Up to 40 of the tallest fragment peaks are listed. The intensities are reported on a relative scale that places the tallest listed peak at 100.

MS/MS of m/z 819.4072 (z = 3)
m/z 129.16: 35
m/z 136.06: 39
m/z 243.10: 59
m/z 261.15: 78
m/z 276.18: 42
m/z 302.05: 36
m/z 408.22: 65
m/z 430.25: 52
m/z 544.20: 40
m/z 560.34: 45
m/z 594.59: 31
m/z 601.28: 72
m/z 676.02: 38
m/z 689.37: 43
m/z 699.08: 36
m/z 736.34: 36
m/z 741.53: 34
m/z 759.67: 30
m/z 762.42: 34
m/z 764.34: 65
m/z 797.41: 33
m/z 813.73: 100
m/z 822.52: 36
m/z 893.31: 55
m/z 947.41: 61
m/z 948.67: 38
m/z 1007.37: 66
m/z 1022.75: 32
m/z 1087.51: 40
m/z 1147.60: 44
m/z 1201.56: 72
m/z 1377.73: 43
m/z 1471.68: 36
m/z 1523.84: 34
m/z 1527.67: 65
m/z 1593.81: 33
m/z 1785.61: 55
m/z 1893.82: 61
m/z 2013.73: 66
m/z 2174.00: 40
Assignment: AVIQHFQEKVESLEQ(+0.98)EAANER
Match confidence: 80%
Observed mass: 2455.200 Da
Fragment ions: 560.34 [y5] | 689.37 [y6 +E] | 947.41 [y8 +EQ(+0.98)] | 1147.60 [y10 +SL] | 1022.75 [y17^2+] | 1087.51 [y18^2+ +Q] | 699.08 [b12^2+] | 813.73 [precursor-H2O^3+]

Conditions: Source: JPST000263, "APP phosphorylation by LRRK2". The sample analysed here came from Homo sapiens. In vitro kinase assay testing whether LRRK2 phosphorylates amyloid precursor protein (APP751), with phosphosites mapped by LC-MS/MS and quantification of the T724-containing peptide. The sample: material: recombinant APP751 protein, in vitro kinase reaction; treatment: LRRK2 wild-type full-length kinase assay; extract: in-gel digest (SDS-PAGE). The proteins had been digested by trypsin. The peptides were measured on Orbitrap Fusion. Expect fragment mass errors of up to 0.5 m/z.